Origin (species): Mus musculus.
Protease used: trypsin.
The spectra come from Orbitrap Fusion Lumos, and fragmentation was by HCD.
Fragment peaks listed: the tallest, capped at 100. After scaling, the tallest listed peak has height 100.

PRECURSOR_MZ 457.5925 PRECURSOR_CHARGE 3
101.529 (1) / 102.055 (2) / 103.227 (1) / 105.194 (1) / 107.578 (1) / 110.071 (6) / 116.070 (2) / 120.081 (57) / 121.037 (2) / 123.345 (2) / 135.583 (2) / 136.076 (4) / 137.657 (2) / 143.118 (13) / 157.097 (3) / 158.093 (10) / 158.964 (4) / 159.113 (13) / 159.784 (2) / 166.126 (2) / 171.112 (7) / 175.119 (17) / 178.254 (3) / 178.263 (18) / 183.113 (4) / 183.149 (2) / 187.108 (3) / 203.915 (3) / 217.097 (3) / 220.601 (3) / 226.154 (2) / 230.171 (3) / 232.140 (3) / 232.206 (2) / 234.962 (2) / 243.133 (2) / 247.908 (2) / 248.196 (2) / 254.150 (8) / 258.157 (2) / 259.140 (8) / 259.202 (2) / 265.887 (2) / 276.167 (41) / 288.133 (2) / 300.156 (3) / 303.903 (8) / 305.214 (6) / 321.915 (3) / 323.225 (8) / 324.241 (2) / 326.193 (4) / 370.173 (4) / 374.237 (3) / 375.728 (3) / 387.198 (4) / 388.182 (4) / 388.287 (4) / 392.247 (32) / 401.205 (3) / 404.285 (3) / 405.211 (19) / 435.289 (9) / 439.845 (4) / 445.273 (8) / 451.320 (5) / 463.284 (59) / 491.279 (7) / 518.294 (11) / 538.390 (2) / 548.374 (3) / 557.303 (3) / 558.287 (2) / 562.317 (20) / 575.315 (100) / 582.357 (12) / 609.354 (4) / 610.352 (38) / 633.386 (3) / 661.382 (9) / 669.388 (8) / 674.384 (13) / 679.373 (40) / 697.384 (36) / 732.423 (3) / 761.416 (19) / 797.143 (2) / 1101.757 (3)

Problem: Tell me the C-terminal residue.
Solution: Arginine, written R.

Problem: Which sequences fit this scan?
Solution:
  [TMTpro]-SAFSVGLETR (99%)

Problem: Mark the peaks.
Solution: E immonium at 102.06, F immonium at 120.08, GL-CO internal at 143.12, VG internal at 157.10, y1-NH3 at 158.09, SV-CO internal at 159.11, GL internal at 171.11, y1 at 175.12, SV internal at 187.11, LE internal at 243.13, y2-H2O at 258.16, y2-NH3 at 259.14, y2 at 276.17, GLE internal at 300.16, whole tag at 305.21, y3-H2O at 387.20, y3-NH3 at 388.18, b1 at 392.25, GLET internal at 401.21, y3 at 405.21, a2 at 435.29, b2-H2O at 445.27, b2 at 463.28, y4 at 518.29, y5-H2O at 557.30, y5-NH3 at 558.29, y5 at 575.32, a3 at 582.36, b3 at 610.35, a4 at 669.39, y6 at 674.38, b4-H2O at 679.37, b4 at 697.38, y7 at 761.42

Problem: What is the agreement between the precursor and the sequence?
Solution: Calculated m/z 457.5915 implies an error of +2.2 ppm.

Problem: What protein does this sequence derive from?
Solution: Adiponectin (Adipoq, Q60994), residues 116 to 125 (other genes whose proteins hold it: 1).

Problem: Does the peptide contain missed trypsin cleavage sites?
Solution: No, none.